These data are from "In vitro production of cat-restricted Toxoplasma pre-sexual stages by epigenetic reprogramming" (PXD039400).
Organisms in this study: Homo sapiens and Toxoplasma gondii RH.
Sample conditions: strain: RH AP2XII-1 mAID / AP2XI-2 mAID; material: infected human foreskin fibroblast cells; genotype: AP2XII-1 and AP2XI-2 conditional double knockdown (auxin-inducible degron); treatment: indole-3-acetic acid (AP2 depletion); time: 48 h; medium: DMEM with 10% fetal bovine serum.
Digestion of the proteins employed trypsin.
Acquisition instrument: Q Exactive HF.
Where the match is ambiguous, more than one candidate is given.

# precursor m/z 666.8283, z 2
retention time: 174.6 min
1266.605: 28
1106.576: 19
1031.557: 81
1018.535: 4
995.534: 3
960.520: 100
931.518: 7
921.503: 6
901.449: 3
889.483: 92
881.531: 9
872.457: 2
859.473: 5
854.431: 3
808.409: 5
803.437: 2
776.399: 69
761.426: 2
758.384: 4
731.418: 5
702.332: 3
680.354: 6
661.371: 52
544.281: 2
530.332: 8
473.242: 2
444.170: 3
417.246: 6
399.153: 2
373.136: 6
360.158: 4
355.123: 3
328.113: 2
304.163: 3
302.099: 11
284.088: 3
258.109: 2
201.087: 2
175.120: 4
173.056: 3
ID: DGEAALDMLIER - 0.99
Source protein: Phospholipase/carboxylesterase (BN1205_058030, B9PX11); Position in protein: 164-175; Species: Toxoplasma gondii; Measured neutral mass: 1331.642 Da
Interpreted peaks: 173.056 (b(2)) | 175.120 (y(1)) | 201.087 (internal-EA) | 258.109 (internal-GEA) | 284.088 (b(3)-H2O) | 302.099 (b(3)) | 304.163 (y(2)) | 355.123 (b(4)-H2O) | 360.158 (internal-LDM) | 373.136 (b(4)) | 417.246 (y(3)) | 444.170 (b(5)) | 473.242 (internal-LDML) | 530.332 (y(4)) | 661.371 (y(5)) | 758.384 (y(6)-H2O) | 776.399 (y(6)) | 872.457 (y(7)-NH3) | 889.483 (y(7)) | 960.520 (y(8)) | 1031.557 (y(9))
Likely also present: VVAVDLHC(cam)GQIQGFFGPR (3+, m/z 667.35): 680.354 (y(6)) | 808.409 (y(7)) | 1106.576 (y(10)) | 1266.605 (y(11))